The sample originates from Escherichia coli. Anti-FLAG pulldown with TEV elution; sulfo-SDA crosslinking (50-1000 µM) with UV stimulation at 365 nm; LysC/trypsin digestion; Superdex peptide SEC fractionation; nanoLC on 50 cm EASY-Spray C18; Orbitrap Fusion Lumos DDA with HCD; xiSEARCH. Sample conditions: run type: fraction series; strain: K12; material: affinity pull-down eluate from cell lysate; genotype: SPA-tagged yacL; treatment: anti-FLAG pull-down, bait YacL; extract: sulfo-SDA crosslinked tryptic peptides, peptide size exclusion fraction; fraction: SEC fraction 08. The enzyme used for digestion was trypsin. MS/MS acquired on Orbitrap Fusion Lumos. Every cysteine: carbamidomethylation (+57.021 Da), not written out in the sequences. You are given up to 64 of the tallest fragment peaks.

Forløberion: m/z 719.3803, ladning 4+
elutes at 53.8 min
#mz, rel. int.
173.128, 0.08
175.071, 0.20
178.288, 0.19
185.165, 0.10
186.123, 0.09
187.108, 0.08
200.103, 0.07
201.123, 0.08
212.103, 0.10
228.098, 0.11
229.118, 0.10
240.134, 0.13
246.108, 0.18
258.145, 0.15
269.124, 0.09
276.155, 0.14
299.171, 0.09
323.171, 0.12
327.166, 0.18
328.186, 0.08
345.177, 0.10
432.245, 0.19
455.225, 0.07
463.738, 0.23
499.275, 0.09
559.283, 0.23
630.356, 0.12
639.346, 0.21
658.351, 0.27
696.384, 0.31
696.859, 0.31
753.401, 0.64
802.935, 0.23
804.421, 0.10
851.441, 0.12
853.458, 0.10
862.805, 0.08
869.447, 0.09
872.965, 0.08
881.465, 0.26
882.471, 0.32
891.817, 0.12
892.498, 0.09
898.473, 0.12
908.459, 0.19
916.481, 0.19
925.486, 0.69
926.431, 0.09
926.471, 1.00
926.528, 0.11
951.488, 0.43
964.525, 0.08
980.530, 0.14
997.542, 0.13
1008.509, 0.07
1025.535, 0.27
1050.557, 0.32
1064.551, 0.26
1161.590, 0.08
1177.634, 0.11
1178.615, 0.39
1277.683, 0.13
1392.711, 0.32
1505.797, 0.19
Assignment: DSSLRVPNGVSGTVIDVQVFTRDGVEK
Est. probability: 99%
Mods: none
Mass error: +1.3 ppm
Residues the ladder does not order: D1-R5, P7-N8, S11-G12, T21-D23, G24-V25, E26-K27
Peaks accounted for: int(SL-CO) = 173.128; a2 = 175.071; int(VS) = 187.108; int(SL) = 201.123; int(PN) = 212.103; int(SGT-H2O) = 228.098; int(ID) = 229.118; int(SGT) = 246.108; y2-H2O = 258.145; int(PNG) = 269.124; y2 = 276.155; int(VID) = 328.186; int(VSGT) = 345.177; y4 = 432.245; b9-NH3++ = 455.225; b9++ = 463.738; b5 = 559.283; a6 = 630.356; y11++ = 639.346; b6 = 658.351; y12++ = 696.859; y13++ = 753.401; y14++ = 802.935; y7 = 804.421; b8-H2O = 851.441; y15++ = 853.458; b8 = 869.447; y16-H2O++ = 872.965; a9 = 898.473; b9-H2O = 908.459; y17-H2O++ = 916.481; y17++ = 925.486; b9 = 926.471; y8 = 951.488; a10 = 997.542; b10-NH3 = 1008.509; b10 = 1025.535; y9 = 1050.557; y10-NH3 = 1161.590; y10 = 1178.615; y11 = 1277.683; y12 = 1392.711; y13 = 1505.797